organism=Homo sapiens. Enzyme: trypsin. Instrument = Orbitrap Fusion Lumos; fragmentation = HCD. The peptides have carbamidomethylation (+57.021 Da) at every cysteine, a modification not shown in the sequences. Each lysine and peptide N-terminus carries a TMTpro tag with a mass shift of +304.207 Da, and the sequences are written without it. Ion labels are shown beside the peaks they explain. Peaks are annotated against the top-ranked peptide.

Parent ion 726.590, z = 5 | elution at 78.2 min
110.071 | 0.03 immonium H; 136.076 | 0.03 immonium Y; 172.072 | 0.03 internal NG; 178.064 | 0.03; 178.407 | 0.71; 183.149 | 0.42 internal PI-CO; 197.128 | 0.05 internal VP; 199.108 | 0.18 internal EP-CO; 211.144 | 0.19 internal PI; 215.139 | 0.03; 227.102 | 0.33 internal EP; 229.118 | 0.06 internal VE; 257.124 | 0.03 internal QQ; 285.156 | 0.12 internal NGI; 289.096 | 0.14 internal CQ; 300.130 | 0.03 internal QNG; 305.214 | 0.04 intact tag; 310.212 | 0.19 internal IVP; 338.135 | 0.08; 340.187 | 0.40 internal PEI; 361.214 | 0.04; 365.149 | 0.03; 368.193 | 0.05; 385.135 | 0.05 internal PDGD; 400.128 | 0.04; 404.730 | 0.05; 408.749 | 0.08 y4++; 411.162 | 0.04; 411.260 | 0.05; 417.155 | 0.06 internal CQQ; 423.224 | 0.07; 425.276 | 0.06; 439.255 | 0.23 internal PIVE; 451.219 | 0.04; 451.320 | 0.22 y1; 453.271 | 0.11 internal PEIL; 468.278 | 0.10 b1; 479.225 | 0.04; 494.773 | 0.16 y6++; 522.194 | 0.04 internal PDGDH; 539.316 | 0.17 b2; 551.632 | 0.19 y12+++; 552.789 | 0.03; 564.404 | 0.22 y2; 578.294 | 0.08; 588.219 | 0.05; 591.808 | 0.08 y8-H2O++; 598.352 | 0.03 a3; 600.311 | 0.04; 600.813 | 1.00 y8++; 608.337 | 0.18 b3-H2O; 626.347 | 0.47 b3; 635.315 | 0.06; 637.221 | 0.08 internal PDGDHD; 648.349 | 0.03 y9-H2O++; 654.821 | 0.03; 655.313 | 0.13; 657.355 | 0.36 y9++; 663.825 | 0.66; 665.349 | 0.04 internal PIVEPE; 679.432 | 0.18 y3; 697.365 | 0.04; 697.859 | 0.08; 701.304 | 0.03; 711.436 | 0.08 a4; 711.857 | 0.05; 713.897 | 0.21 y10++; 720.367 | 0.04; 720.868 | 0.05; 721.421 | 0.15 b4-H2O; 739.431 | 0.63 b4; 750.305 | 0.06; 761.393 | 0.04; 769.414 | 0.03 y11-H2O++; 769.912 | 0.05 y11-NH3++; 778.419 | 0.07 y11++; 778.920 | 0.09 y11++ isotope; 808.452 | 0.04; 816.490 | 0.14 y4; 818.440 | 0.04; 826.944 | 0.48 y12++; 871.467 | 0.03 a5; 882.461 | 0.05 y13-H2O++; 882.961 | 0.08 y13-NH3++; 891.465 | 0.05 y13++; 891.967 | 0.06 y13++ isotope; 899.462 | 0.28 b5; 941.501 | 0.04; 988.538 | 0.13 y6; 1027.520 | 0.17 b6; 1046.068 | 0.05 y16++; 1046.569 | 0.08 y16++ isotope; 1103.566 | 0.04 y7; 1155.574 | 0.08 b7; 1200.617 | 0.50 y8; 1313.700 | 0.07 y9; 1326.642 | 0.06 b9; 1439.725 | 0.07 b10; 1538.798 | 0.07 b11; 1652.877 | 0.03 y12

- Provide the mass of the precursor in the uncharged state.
  M = (m/z − 1.00728) × 5 = 3627.914 Da.

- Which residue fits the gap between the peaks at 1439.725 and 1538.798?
  The spacing comes out at 99.073. That corresponds to valine (V), residue mass 99.068.

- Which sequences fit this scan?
  YASICQQNGIVPIVEPEILPDGDHDLK
Conf.: firm